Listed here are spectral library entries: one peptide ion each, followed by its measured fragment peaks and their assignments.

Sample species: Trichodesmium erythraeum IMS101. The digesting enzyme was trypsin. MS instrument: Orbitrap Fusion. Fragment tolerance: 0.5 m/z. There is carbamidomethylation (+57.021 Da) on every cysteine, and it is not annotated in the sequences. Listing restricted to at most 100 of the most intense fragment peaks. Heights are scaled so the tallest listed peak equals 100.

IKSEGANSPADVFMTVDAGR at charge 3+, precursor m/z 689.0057
129.21 16
137.66 4
158.18 4
169.17 5
173.24 6
175.15 10 y1
187.14 5
203.20 9
215.20 9 y2-NH3
219.21 4
232.25 4 y2
233.13 5
242.20 4 b2
251.16 8
279.16 5
284.19 31
285.24 6
286.24 6
303.22 49 y3
304.24 10
316.22 4
345.18 3
355.22 7
362.25 5
371.21 7
383.19 7
401.23 6 y4-NH3
402.23 4
418.24 35 y4
419.22 9 y4 isotope
440.21 3
442.20 4
458.28 3 b4
459.21 4
470.22 4
473.26 3
500.32 4
517.32 37 y5
518.28 14 y5 isotope
519.25 3
526.74 4
527.25 6
528.29 5
530.22 5
535.77 8 b11++
536.27 8
546.24 6
568.30 3 b6-H2O
585.31 4 b12++
586.35 8 b6
587.31 7
595.20 4
600.35 4 y6-H2O
601.30 5 y6-NH3
613.31 3
618.35 100 y6
619.30 37 y6 isotope
620.30 8
674.28 4
700.35 7 b7
701.33 6
702.37 5
731.33 9 y7-H2O or y14-H2O++
732.34 7
749.34 92 y7
750.34 45 y7 isotope
751.37 17
752.39 5
769.32 7
770.37 8 b8-NH3
771.34 4 b8-NH3 isotope
787.37 17 b8
788.36 12
829.35 4
878.41 8 y8-H2O
879.42 7
896.42 64 y8
897.39 49
898.38 19
955.45 4 b10
956.38 3
957.38 9
958.41 5
995.45 9 y9
996.46 9
1053.44 5
1056.46 5
1057.41 5
1058.46 4
1070.47 25 b11
1071.43 25
1072.48 8
1110.47 8 y10
1111.47 7 y10 isotope
1152.50 4
1169.53 12 b12
1170.55 13
1171.55 6
1182.58 4
1317.56 4
Chance of being right: 98%

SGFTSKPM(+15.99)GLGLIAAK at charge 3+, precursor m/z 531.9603
128.82 46
129.15 83
130.14 41
135.96 33
137.01 25
137.46 30
145.01 22 b2
147.11 27 y1
159.08 33
169.15 27
175.10 38
177.14 40
185.11 26
187.17 38
201.16 38
213.05 24
216.17 49
218.12 26 y2
249.03 25
289.16 26 y3
317.19 22
343.18 27
357.14 23
373.23 23
375.14 24 b4-H2O
376.17 20
402.20 27 y4
403.04 22
403.89 27
405.26 28
411.27 43
423.16 27
424.13 22
434.05 21
447.03 25
449.09 21
449.68 21
464.13 22
474.20 23
477.22 27
478.16 27
479.25 26
493.78 66 y10++
494.26 43
497.25 23
501.25 26
505.58 43
511.52 33 b10++
521.14 23
523.12 46
526.23 59 precursor-H2O+++
526.75 26
528.28 20
544.24 30
549.33 21
557.22 32
557.78 32
558.30 34 y11++
562.20 21
564.19 22
572.35 43 y6
573.34 26
574.25 28
584.14 27
585.23 22
601.30 24 y12++
601.76 30
605.32 21
610.25 21
619.83 22
623.32 100
624.24 80
632.14 24
647.37 21
651.79 43
652.30 65 y13++
659.32 21
672.43 21
674.13 33
676.30 26
676.94 22
677.33 24
705.37 26 b7
722.34 21
729.32 22
735.28 21
742.36 22 y8
743.44 20
745.25 23
751.29 23
758.37 21
787.32 26
819.32 26
850.42 42
859.41 21
889.36 35 y9
922.52 73
923.41 38
986.49 78 y10
987.56 63
Chance of being right: 99%

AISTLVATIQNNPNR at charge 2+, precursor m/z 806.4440
157.10 21 a2 or y1-H2O
173.10 7
175.12 8 y1
185.16 19 b2
187.13 6
195.11 9
201.09 9
215.17 9
254.15 7 b3-H2O
272.15 7
284.13 24
302.08 9
310.16 9
329.17 7
337.17 20
339.22 7
340.24 5
341.25 5
355.18 35 b4-H2O
356.16 7
369.17 12 y3-NH3
373.19 15 b4
385.26 6
386.23 16 y3
393.23 5
397.23 6
401.20 7
436.26 6
440.24 6
441.24 6
450.24 9
454.20 10
458.33 6 a5
468.22 11 b5-H2O
470.13 9
472.27 10
483.21 8 y4-NH3
486.21 8 b5
500.28 13 y4
501.26 9
502.22 6
560.27 5
565.18 10
566.22 10
567.28 8
571.18 8
608.25 6
614.26 19 y5
616.29 8
617.23 6
626.24 12
627.23 7
644.19 8
680.25 8
699.32 8
705.25 5
724.32 6 y6-H2O
725.31 11 y6-NH3
729.31 5
739.29 16
740.25 7
742.34 38 y6
743.29 11 y6 isotope
757.23 20
757.78 7
758.23 11
762.44 7
763.30 16
764.29 12
798.38 10
827.27 9
828.34 9
838.31 6 y7-NH3
855.42 29 y7
856.38 21
857.35 8
862.38 10
863.39 7
945.38 5
956.44 48 y8
957.46 20 y8 isotope
971.29 9
1009.46 17 y9-H2O
1010.35 12 y9-H2O isotope
1027.47 100 y9
1028.47 49 y9 isotope
1029.46 9
1043.35 6
1046.40 9
1108.58 6 y10-H2O
1109.56 6
1110.41 6
1111.46 15
1112.36 11
1126.53 76 y10
1127.48 44 y10 isotope
1239.58 14 y11
1240.56 5 y11 isotope
1427.67 7 y13
1428.68 8 y13 isotope
Chance of being right: 99%

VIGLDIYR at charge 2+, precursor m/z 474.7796
129.01 11
130.17 13
136.04 14 imm. Y
141.15 5
143.10 12
147.05 7
158.07 5 y1-NH3
171.06 9
175.11 22 y1
184.83 5
185.14 49 a2
186.17 7
187.13 19
198.19 4
200.10 4
201.16 11
213.15 17 b2
214.03 4
215.16 4
217.04 7
229.16 7
234.07 5
245.02 7
249.18 5
251.00 5
253.16 4
259.21 4
260.24 5
260.99 5
262.16 5
269.11 5
271.18 9
272.15 5
284.15 25
286.12 5
288.15 4
292.11 6
299.11 7
313.26 4
321.16 12 y2-NH3
322.20 4
328.08 8
331.10 9
338.18 100 y2
339.13 28
341.13 9
342.13 4
345.08 5
363.14 4
369.13 4
383.15 6
384.10 4
398.65 4
399.12 5
402.30 5
403.24 8
404.04 4
405.17 5
409.13 6
413.15 4
425.58 6
426.16 4
428.16 4
437.11 4
444.22 8
446.24 4
451.14 5
453.02 7
454.19 5
457.28 5
464.10 4
481.23 4
492.21 4
493.25 5
512.17 4
525.20 5
526.21 4
542.19 6
549.27 4 y4-NH3
566.27 12 y4
567.19 5 y4 isotope
571.24 4
572.15 5
586.29 6
587.23 4
598.74 4
619.27 4
630.29 5
665.35 11
666.29 6
687.31 7
719.35 10 y6-NH3
720.25 10
735.43 12
736.33 91 y6
736.78 5
737.41 52
738.23 4
835.40 9
836.43 9
Chance of being right: 99%

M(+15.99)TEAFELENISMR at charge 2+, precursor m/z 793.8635
136.07 63
147.09 30
157.05 23 y1-H2O
158.06 23 y1-NH3
169.07 29
171.13 33
173.12 25
175.12 35 y1
183.16 29
185.10 37
187.10 52
201.05 55
215.20 33
231.02 28 b2-H2O
242.12 28
246.04 50
249.08 37 b2
270.12 54
272.16 21
274.10 24
284.15 41
324.03 29
328.14 31
341.18 31
367.11 22
378.06 39 b3
387.20 25
388.24 22
393.19 24 y3
396.18 22
412.10 28
415.17 22
431.14 29 b4-H2O
459.12 23
489.17 22 y4-NH3
544.23 30
554.21 28
560.23 26
562.22 24
567.23 26
571.23 22
589.23 27
592.46 49
599.67 37
602.94 32
612.26 23
615.57 24
616.29 25
619.24 35
620.24 39 y5
628.85 30
633.35 28
637.28 22
648.34 23
682.29 25
687.18 61
689.40 38
703.02 33
707.35 25
708.35 29
713.36 25
731.53 23
734.85 24
742.58 62
749.32 44 y6
750.30 26 y6 isotope
758.20 22
761.37 36
801.49 40
811.33 25
814.30 23
829.24 21
854.40 59
855.13 24
860.39 22
862.39 100 y7
863.41 27 y7 isotope
866.36 25
884.08 28
884.42 25
884.93 24
945.09 44
953.56 27
969.97 27
973.36 25
991.10 31
991.47 71 y8
992.47 28 y8 isotope
1048.42 27
1097.39 24
1125.47 26
1126.53 37
1138.49 95 y9
1139.45 54 y9 isotope
1209.49 60 y10
1210.56 32 y10 isotope
1222.41 22
1223.54 44
1338.54 22 y11
1339.62 32
Chance of being right: 99%

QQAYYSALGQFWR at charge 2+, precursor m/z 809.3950
128.04 11
129.16 13
136.08 36 imm. Y
146.07 7
159.11 7 imm. W
171.10 7
175.11 20 y1
183.13 5
187.04 5
211.14 17
212.15 6
217.09 5
229.05 5 a2
239.09 45 b2-H2O
240.06 43
241.10 6
257.07 14 b2
258.01 5
283.11 6
299.13 6
301.15 5
310.11 19 b3-H2O
311.11 86 b3-NH3
312.18 11
316.10 7
327.11 8
328.18 23 b3
329.15 7
334.09 7
340.17 5
344.13 7 y2-NH3
346.14 5
353.13 6
361.22 14 y2
398.11 6
414.16 6
445.23 13
446.12 22
447.19 5
453.11 6
456.12 5
457.19 7
473.20 16 b4-H2O
474.19 26 b4-NH3
491.17 10 b4
508.21 14 y3
509.23 12
538.27 6
553.23 5
559.23 6
608.33 7
622.36 5
636.23 18 b5-H2O or y4
636.72 5
637.16 6
659.30 6
676.26 6 y5-NH3
693.32 50 y5
694.29 13 y5 isotope
706.26 8
723.27 6 b6-H2O
724.00 8
770.95 10
776.41 5
789.30 5 y6-NH3
790.27 7
791.85 12
792.35 9
792.85 5
795.37 6 b7-NH3
800.36 22 precursor-H2O++
800.84 27
801.37 10
806.44 37 y6
807.37 16 y6 isotope
831.75 8
848.40 6
865.88 5
871.46 5
877.41 50 y7
877.80 5
878.42 22
898.62 10
916.97 5
920.34 5
947.43 5 y8-NH3
964.47 100 y8
965.44 48 y8 isotope
966.47 6
1127.52 97 y9
1127.89 5
1128.47 49
1129.48 13
1290.61 57 y10
1291.48 20 y10 isotope
1361.56 58 y11
1362.07 7
1362.61 43
1363.35 5
1363.75 5
Chance of being right: 99%